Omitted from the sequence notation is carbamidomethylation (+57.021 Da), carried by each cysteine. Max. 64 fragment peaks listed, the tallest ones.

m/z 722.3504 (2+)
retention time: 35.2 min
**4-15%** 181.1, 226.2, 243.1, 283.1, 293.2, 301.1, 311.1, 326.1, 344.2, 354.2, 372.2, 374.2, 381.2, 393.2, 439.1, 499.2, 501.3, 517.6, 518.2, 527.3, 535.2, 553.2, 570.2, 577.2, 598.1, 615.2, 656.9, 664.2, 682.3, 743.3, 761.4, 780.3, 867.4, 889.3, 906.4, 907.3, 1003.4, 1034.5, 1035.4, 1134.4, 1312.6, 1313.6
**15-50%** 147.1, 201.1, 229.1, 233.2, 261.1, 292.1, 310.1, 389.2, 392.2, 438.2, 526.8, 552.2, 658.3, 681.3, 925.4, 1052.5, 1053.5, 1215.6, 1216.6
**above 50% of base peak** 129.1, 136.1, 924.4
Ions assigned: y1 +K 147.1 | y2 +Y 310.1 | y3 +A 381.2 | y4 +G 438.2 | y5 +N 552.2 | y6 +E 681.3 | y7 +V 780.3 | y8 +S 867.4 | y9 +G 924.4 | y10 +K 1052.5 | y10 2+ 526.8 | y11 +Y 1215.6 | y12 +P 1312.6 | y12 2+ 656.9 | b2 +MP 229.1 | b3 +Y 392.2 | b5 +KG 577.2 | b11 1134.4 | y1-H2O 129.1 | y2-H2O 292.1 | y5-NH3 535.2 | y9-H2O 906.4 | y9-NH3 907.3 | y10-H2O 1034.5 | b3-H2O 374.2 | a2 201.1 | Imm-Y 136.1 | b3 iso1 393.2 | y4 iso1 439.1 | y5 iso1 553.2 | y6 iso1 682.3 | y9 iso1 925.4 | y10 iso1 1053.5 | y11 iso1 1216.6 | y12 iso1 1313.6
Sequence: MPYKGSVENGAYK (prob. 0.99)
Monoisotopic mass: 1442.6864 Da
Bond coverage: 12 of 12
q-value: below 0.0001
Residues whose order the peaks leave open: none

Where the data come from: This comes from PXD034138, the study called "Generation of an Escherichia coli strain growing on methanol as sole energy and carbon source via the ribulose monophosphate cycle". In terms of species, the sample is from Escherichia coli. Sample details: material: cells. Proteolysis was carried out with trypsin. The instrument was Orbitrap Fusion Lumos. Low-resolution MS/MS; allow 0.5 m/z on fragment masses.